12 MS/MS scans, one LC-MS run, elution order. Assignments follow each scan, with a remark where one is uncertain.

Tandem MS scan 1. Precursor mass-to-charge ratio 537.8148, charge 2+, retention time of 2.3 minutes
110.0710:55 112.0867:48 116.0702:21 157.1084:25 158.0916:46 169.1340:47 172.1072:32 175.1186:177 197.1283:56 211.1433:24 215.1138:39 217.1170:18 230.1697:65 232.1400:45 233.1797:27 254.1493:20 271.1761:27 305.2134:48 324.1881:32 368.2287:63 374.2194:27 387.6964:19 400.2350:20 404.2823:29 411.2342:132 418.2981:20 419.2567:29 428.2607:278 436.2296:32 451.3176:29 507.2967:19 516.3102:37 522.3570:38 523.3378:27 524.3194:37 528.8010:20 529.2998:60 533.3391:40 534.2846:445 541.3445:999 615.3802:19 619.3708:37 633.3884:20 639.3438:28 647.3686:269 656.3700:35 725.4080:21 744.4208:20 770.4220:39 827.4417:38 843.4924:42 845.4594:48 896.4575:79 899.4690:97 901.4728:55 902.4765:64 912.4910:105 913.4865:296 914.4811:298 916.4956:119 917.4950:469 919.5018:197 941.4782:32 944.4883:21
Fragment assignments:
- 175.1186: y1 +R
- 232.1400: y2 +G
- 428.2607: y4 +PV
- 541.3445: y5 +L
- 271.1761: y5²⁺
- 656.3700: y6 +D
- 419.2567: b1 +[+304.2071]-N
- 534.2846: b2 +D
- 647.3686: b3 +L
- 744.4208: b4 +P
- 843.4924: b5 +V
- 157.1084: y1-H2O
- 158.0916: y1-NH3
- 215.1138: y2-NH3
- 411.2342: y4-NH3
- 524.3194: y5-NH3
- 639.3438: y6-NH3
- 619.3708: a3
- 529.2998: prec-NH3²⁺
- 169.1340: int. PV-CO
- 197.1283: int. PV
- 211.1433: int. LP
- 254.1493: int. PVG
- 112.0867: imm R-NH3
- 305.2134: intact tag
Proposed peptide: [+304.2071]-NDLPVGR
Est. probability: 0.99
Theoretical neutral mass: 1073.6154 Da | Backbone bonds with an ion: 6 of 6 | Observed mass: 1073.615 Da

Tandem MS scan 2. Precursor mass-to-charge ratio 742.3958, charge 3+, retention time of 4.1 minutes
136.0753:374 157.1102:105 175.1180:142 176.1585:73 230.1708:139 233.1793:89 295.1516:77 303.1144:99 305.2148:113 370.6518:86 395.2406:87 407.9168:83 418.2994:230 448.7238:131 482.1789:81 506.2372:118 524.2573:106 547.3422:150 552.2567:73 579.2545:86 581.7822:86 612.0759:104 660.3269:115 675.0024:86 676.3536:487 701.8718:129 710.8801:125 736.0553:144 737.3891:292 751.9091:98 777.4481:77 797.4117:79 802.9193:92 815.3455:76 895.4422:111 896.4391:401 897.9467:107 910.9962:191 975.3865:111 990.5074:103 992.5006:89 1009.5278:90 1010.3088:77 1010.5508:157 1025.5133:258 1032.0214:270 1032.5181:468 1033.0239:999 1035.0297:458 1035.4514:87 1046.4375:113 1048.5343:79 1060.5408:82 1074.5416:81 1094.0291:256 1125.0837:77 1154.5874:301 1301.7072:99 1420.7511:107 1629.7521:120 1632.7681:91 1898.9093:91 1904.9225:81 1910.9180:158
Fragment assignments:
- 175.1180: y1 +R
- 506.2372: y4 +EMA
- 1420.7511: y10
- 710.8801: y10²⁺
- 418.2994: b1 +[+304.2071]-L
- 547.3422: b2 +E
- 990.5074: b6
- 157.1102: y1-H2O
- 701.8718: y10-H2O²⁺
- 895.4422: y13-H2O²⁺
- 1154.5874: b8-H2O
- 305.2148: intact tag
Proposed peptide: [+304.2071]-LEEEGQS[-18.0106]LK[+304.2071]DEMAR
Est. probability: 0.25
Other possibilities: [+304.2071]-LEEEGQSLK[+304.2071]D[-18.0106]EMAR - 0.15
The peaks do not settle the modification site.
Observed mass: 2224.166 Da

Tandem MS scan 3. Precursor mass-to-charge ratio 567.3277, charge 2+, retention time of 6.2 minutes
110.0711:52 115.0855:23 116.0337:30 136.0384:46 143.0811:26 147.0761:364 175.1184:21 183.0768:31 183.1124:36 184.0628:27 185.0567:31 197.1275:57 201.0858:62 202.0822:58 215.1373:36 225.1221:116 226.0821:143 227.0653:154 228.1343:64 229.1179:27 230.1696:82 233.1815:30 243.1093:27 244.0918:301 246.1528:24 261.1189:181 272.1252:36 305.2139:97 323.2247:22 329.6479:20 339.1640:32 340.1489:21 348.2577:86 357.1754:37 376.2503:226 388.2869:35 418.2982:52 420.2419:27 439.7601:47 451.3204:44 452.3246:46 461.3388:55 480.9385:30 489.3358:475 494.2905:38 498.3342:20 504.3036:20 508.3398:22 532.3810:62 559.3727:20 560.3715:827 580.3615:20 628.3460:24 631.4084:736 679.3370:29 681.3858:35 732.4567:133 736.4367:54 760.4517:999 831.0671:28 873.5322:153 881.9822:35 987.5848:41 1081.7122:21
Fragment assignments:
- 147.0761: y1 +Q
- 261.1189: y2 +N
- 376.2503: b1 +[+304.2071]-A
- 489.3358: b2 +L
- 560.3715: b3 +A
- 631.4084: b4 +A
- 760.4517: b5 +E
- 873.5322: b6 +L
- 987.5848: b7 +N
- 243.1093: y2-H2O
- 244.0918: y2-NH3
- 357.1754: y3-NH3
- 348.2577: a1
- 461.3388: a2
- 532.3810: a3
- 732.4567: a5
- 115.0855: int. AA-CO
- 143.0811: int. AA
- 183.0768: int. AE-H2O
- 201.0858: int. AE
- 228.1343: int. LN
- 272.1252: int. AAE
- 305.2139: intact tag
Proposed peptide: [+304.2071]-ALAAELNQ
Est. probability: 0.99
Theoretical neutral mass: 1132.6413 Da | Backbone bonds with an ion: 7 of 7 | Source protein: Glial fibrillary acidic protein (GFAP, P14136) | Observed mass: 1132.641 Da

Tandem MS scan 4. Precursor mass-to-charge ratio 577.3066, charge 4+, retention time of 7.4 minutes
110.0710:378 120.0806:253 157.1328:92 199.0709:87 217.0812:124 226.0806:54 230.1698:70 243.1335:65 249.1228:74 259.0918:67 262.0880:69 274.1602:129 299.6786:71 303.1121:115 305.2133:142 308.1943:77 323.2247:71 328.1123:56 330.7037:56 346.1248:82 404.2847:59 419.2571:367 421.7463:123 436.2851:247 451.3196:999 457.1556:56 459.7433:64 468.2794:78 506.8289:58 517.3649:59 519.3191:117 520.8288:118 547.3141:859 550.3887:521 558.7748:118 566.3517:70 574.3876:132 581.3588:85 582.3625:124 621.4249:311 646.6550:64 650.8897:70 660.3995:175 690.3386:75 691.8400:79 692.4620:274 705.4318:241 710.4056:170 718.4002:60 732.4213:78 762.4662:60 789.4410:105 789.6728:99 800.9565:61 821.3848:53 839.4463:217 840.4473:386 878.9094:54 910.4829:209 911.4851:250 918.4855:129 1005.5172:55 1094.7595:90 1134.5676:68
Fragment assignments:
- 451.3196: y1 +K[+304.2071]
- 550.3887: y2 +V
- 621.4249: y3 +A
- 692.4620: y4 +A
- 419.2571: b1 +[+304.2071]-N
- 547.3141: b2 +Q
- 660.3995: b3 +L
- 789.4410: b4 +E
- 918.4855: b5 +E
- 1005.5172: b6 +S
- 1134.5676: b7 +E
- 519.3191: a2
- 199.0709: int. ES-H2O
- 217.0812: int. ES
- 243.1335: int. LE
- 249.1228: int. FT
- 259.0918: int. EE
- 303.1121: int. C[+57.0215]AA
- 328.1123: int. EES-H2O
- 346.1248: int. EES
- 120.0806: imm F
- 305.2133: intact tag
Proposed peptide: [+304.2071]-NQLEESEFTC[+57.0215]AAAVK[+304.2071] as its M+1 isotope
Est. probability: 0.99
Theoretical neutral mass: 2304.1917 Da | Backbone bonds with an ion: 11 of 14 | Source protein: Unconventional myosin-XVIIIa (MYO18A, Q92614) | Observed mass: 2305.197 Da (M+1 peak)

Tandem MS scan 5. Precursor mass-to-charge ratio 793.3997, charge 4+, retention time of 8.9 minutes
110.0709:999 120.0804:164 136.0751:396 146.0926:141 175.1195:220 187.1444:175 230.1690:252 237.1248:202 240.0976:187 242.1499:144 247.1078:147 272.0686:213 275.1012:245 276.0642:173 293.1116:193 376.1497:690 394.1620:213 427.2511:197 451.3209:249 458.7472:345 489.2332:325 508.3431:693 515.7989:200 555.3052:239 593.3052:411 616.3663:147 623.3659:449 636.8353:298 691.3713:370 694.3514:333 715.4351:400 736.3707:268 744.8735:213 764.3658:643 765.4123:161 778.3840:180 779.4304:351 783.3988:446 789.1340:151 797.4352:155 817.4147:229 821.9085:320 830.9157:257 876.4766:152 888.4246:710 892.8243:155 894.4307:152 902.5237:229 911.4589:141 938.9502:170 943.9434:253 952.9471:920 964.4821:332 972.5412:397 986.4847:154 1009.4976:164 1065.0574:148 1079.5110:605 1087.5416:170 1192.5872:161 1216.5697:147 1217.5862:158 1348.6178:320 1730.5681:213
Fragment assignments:
- 451.3209: y1 +K[+304.2071]
- 508.3431: y2 +G
- 623.3659: y3 +D
- 783.3988: y4 +C[+57.0215]
- 911.4589: y5 +Q
- 691.3713: b4
- 972.5412: b7 +PLA
- 555.3052: b8²⁺ +H
- 636.8353: b9²⁺ +Y
- 694.3514: b10²⁺ +D
- 744.8735: b11²⁺ +T
- 830.9157: b13²⁺ +TA
- 888.4246: b14²⁺ +D
- 952.9471: b15²⁺ +E
- 1009.4976: b16²⁺ +I
- 894.4307: y5-NH3
- 736.3707: b11-NH3²⁺
- 821.9085: b13-H2O²⁺
- 943.9434: b15-H2O²⁺
- 242.1499: int. LQ
- 276.0642: int. C[+57.0215]D
- 110.0709: imm H
- 136.0751: imm Y
Proposed peptide: [+304.2071]-NASNPLAHYDTTADEILQQC[+57.0215]DGK[+304.2071] as its M+1 isotope
Est. probability: 0.99
Theoretical neutral mass: 3168.5643 Da | Backbone bonds with an ion: 15 of 22 | Source protein: Cystathionine beta-synthase (CBS, P35520) | Observed mass: 3169.570 Da (M+1 peak)

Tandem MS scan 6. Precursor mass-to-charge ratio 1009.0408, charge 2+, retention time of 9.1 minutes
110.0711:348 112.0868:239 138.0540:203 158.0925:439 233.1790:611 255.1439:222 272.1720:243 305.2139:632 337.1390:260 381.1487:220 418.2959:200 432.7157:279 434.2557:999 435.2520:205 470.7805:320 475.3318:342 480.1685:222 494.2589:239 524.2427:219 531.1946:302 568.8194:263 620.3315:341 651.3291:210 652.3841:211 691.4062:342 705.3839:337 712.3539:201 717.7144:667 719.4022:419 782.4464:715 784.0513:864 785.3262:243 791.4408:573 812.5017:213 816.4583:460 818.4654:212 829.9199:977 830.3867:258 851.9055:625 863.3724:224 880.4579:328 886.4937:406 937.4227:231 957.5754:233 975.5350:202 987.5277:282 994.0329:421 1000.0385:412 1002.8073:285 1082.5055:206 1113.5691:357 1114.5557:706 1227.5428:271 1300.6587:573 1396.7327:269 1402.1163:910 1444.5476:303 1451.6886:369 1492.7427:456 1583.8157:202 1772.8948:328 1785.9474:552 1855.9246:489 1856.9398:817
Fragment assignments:
- 272.1720: y2 +PR
- 782.4464: y7
- 1113.5691: y10 +ESD
- 1396.7327: y13 +VAI
- 434.2557: b1 +[+304.2071]-E
- 620.3315: b2 +W
- 719.4022: b3 +V
- 158.0925: y1-NH3
- 255.1439: y2-NH3
- 880.4579: y8-NH3
- 691.4062: a3
- 1000.0385: prec-NH3²⁺
- 112.0868: imm R-NH3
- 305.2139: intact tag
Proposed peptide: [+304.2071]-EWVAIESDSVQPVPR as its M+1 isotope
Est. probability: 0.70
Observed mass: 2016.067 Da (M+1 peak)

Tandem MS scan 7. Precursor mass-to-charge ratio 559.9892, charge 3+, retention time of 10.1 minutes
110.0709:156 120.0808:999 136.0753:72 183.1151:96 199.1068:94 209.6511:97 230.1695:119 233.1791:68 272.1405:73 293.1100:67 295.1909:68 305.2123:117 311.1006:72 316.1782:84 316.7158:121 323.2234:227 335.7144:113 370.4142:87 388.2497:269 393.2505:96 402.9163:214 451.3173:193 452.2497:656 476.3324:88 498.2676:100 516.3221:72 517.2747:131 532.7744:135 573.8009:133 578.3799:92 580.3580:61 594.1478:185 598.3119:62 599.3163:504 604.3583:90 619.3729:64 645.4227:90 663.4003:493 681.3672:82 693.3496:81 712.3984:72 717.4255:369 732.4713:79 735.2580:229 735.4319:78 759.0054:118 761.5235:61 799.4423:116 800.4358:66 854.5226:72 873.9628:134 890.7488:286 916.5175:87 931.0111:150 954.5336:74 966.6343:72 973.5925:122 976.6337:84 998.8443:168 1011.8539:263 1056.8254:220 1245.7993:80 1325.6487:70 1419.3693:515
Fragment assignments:
- 451.3173: y1 +K[+304.2071]
- 732.4713: y4 +PTT[-18.0106]
- 452.2497: b1 +[+304.2071]-M[+15.9949]
- 599.3163: b2 +F
- 712.3984: b3 +L
- 799.4423: b4 +S
- 735.4319: b4-CH4SO
- 120.0808: imm F
- 305.2123: intact tag
Proposed peptide: [+304.2071]-M[+15.9949]FLSFPTT[-18.0106]K[+304.2071]
Est. probability: 0.40
Other possibilities: [+304.2071]-M[+15.9949]FLSFPT[-18.0106]TK[+304.2071] - 0.40; [+304.2071]-M[+15.9949]FLS[-18.0106]FPTTK[+304.2071] - 0.05
The peaks do not settle the modification site.
Observed mass: 1676.946 Da

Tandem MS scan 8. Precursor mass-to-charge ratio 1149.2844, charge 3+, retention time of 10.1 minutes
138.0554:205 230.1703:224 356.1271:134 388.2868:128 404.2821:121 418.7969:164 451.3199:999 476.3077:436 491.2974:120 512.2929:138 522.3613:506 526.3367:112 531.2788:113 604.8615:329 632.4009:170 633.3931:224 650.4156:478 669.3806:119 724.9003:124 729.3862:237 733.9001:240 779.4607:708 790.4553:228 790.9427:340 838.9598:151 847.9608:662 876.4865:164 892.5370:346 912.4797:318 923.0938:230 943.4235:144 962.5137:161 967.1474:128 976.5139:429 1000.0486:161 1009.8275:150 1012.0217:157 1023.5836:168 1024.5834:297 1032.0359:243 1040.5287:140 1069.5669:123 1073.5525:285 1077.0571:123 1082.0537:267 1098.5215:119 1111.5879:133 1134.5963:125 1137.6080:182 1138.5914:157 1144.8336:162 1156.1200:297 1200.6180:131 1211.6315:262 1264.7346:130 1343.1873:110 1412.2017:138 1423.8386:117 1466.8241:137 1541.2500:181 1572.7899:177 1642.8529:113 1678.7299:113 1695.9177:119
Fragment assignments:
- 451.3199: y1 +K[+304.2071]
- 522.3613: y2 +A
- 650.4156: y3 +Q
- 779.4607: y4 +E
- 892.5370: y5 +L
- 1023.5836: y6 +M
- 512.2929: y6²⁺
- 1264.7346: y8 +IQ
- 404.2821: b1 +[+304.2071]-V
- 418.7969: b2²⁺ +K[+304.2071]
- 476.3077: b3²⁺ +D
- 604.8615: b5²⁺ +QE
- 669.3806: b6²⁺ +E
- 1466.8241: b7 +E
- 733.9001: b7²⁺
- 790.4553: b8²⁺ +L
- 847.9608: b9²⁺ +D
- 912.4797: b10²⁺ +E
- 976.5139: b11²⁺ +Q
- 1012.0217: b12²⁺ +A
- 1040.5287: b13²⁺ +G
- 1211.6315: b16²⁺ +TIQ
- 632.4009: y3-H2O
- 633.3931: y3-NH3
- 1134.5963: y7-NH3
- 724.9003: b7-H2O²⁺
- 838.9598: b9-H2O²⁺
- 1032.0359: b13-NH3²⁺
- 1082.0537: b14-H2O²⁺
- 1138.5914: b15-H2O²⁺
- 1024.5834: y6 isotope
Proposed peptide: [+304.2071]-VK[+304.2071]DQEEELDEQAGTIQMLEQAK[+304.2071] as its M+1 isotope
Est. probability: 0.99
Theoretical neutral mass: 3443.8276 Da | Backbone bonds with an ion: 19 of 21 | Source protein: Unconventional myosin-XVIIIa (MYO18A, Q92614) | Observed mass: 3444.831 Da (M+1 peak)

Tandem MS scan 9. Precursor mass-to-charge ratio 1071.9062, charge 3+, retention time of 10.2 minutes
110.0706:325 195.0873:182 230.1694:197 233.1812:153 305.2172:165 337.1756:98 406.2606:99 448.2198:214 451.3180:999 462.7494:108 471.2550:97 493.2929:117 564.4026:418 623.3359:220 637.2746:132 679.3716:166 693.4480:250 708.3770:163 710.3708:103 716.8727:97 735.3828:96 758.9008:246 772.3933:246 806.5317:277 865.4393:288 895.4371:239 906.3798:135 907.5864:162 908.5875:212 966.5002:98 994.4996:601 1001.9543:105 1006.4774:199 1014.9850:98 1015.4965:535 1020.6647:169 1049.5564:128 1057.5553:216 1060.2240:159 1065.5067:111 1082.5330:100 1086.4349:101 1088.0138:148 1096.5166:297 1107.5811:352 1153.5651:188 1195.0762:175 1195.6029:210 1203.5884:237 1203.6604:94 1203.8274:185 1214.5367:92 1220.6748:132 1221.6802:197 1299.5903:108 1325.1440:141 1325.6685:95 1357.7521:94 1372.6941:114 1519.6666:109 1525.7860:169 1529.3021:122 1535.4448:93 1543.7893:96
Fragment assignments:
- 451.3180: y1 +K[+304.2071]
- 564.4026: y2 +L
- 693.4480: y3 +E
- 806.5317: y4 +L
- 907.5864: y5 +T
- 1020.6647: y6 +I
- 406.2606: b1 +[+304.2071]-T
- 493.2929: b2 +S
- 895.4371: b6
- 994.4996: b7 +V
- 1107.5811: b8 +I
- 1220.6748: b9 +L
- 1357.7521: b10 +H
- 679.3716: b10²⁺
- 1543.7893: b12 +GE
- 772.3933: b12²⁺
- 1014.9850: b17²⁺
- 1096.5166: b18²⁺ +Y
- 1203.5884: b20²⁺ +IT
- 1525.7860: b12-H2O
- 1006.4774: b17-NH3²⁺
- 1088.0138: b18-NH3²⁺
- 1195.0762: b20-NH3²⁺
- 1372.6941: b23-NH3²⁺
- 966.5002: a7
- 195.0873: int. HG
- 110.0706: imm H
- 908.5875: y5 isotope
- 1221.6802: b9 isotope
Proposed peptide: [+304.2071]-TSESEGVILHGEGQQGDYITLELK[+304.2071] as its M+2 isotope
Est. probability: 0.99
Theoretical neutral mass: 3210.6905 Da | Backbone bonds with an ion: 15 of 23 | Source protein: Contactin-associated protein-like 2 (CNTNAP2, Q9UHC6) | Observed mass: 3212.697 Da (M+2 peak)

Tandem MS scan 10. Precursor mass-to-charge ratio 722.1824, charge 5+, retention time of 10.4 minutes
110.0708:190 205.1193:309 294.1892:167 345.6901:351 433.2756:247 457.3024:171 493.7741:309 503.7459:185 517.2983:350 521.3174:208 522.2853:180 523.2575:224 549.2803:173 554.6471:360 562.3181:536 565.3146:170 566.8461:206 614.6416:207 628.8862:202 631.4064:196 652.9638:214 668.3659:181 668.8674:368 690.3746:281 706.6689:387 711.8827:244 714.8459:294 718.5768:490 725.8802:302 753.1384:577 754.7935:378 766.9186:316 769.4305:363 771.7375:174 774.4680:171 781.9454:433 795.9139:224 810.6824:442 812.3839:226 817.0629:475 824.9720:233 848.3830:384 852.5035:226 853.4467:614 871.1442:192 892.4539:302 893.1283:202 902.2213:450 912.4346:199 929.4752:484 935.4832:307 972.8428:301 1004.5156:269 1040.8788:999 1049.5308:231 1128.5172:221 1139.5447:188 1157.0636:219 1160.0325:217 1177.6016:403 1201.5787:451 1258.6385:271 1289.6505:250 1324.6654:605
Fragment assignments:
- 668.3659: y8²⁺
- 725.8802: y9²⁺ +D
- 912.4346: y12²⁺ +EED
- 817.0629: y17³⁺
- 892.4539: y19³⁺ +LI
- 972.8428: y21³⁺ +LQ
- 433.2756: b1 +[+304.2071]-Q
- 562.3181: b2 +E
- 690.3746: b3 +Q
- 718.5768: prec-NH3⁵⁺
- 902.2213: prec⁴⁺
- 668.8674: y8²⁺ isotope
Proposed peptide: [+304.2071]-QEQLQLINNQLREEDDK[+304.2071]WQDDLAR as its M+1 isotope
Est. probability: 0.70
Observed mass: 3605.876 Da (M+1 peak)

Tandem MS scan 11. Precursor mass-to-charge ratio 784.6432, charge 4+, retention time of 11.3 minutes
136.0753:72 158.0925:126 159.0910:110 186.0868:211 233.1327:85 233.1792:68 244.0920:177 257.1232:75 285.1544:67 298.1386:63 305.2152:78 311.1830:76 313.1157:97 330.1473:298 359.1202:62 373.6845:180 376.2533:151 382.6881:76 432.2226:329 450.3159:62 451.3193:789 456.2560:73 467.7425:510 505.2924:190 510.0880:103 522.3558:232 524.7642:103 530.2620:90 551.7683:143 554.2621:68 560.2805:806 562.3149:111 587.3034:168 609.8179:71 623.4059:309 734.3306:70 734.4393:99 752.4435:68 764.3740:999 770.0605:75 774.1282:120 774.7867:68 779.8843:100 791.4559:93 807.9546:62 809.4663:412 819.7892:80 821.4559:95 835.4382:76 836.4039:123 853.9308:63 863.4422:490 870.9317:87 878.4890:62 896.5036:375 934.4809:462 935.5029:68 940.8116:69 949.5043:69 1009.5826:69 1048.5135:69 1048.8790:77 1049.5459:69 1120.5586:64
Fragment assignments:
- 451.3193: y1 +K[+304.2071]
- 522.3558: y2 +A
- 562.3149: b2 +[+304.2071]-QE
- 764.3740: b4 +DS
- 863.4422: b5 +V
- 779.8843: prec-NH3⁴⁺
- 305.2152: intact tag
Proposed peptide: [+304.2071]-QEDSVTELTVEDSGESLEDLMAK[+304.2071] as its M+2 isotope
Est. probability: 0.60
Other possibilities: [+304.2071]-SAARADTC[+57.0215]REPSMELC[+57.0215]FPETAK[+304.2071] - 0.10
More than one peptide fits the precursor and some of the fragments.
Observed mass: 3134.544 Da (M+2 peak)

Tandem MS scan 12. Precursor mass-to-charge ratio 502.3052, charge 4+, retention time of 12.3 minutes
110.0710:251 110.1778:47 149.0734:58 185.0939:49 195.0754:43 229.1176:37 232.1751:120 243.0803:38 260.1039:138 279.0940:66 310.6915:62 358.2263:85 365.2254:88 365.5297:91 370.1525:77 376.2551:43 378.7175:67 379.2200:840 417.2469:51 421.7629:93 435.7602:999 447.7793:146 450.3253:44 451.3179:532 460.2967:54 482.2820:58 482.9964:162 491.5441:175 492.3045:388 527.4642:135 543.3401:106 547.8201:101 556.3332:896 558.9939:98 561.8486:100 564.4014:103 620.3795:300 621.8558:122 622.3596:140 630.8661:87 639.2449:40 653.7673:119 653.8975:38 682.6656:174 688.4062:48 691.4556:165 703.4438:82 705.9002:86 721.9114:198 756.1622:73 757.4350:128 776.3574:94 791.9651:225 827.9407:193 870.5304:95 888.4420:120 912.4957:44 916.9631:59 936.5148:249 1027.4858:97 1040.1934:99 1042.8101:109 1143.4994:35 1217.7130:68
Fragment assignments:
- 451.3179: y1 +K[+304.2071]
- 564.4014: y2 +L
- 447.7793: y5²⁺ +MQA
- 376.2551: b1 +[+304.2071]-A
- 620.3795: b3 +IM
- 757.4350: b4 +H
- 379.2200: b4²⁺
- 870.5304: b5 +L
- 435.7602: b5²⁺
- 492.3045: b6²⁺ +L
- 556.3332: b7²⁺ +Q
- 621.8558: b8²⁺ +M
- 547.8201: b7-NH3²⁺
- 260.1039: int. QM
- 110.0710: imm H
- 622.3596: b8²⁺ isotope
Proposed peptide: [+304.2071]-AIMHLLQMQALK[+304.2071] as its M+1 isotope
Est. probability: 0.99
Theoretical neutral mass: 2004.1873 Da | Backbone bonds with an ion: 9 of 11 | Source protein: Focadhesin (FOCAD, Q5VW36) | Observed mass: 2005.192 Da (M+1 peak)

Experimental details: Derived from Homo sapiens. Recorded for this sample: run type: fraction series; material: spinal cord tissue; extract: high-pH reversed-phase peptide fraction; fraction: 62. The digest was prepared with trypsin. Acquisition: HCD on Orbitrap Astral.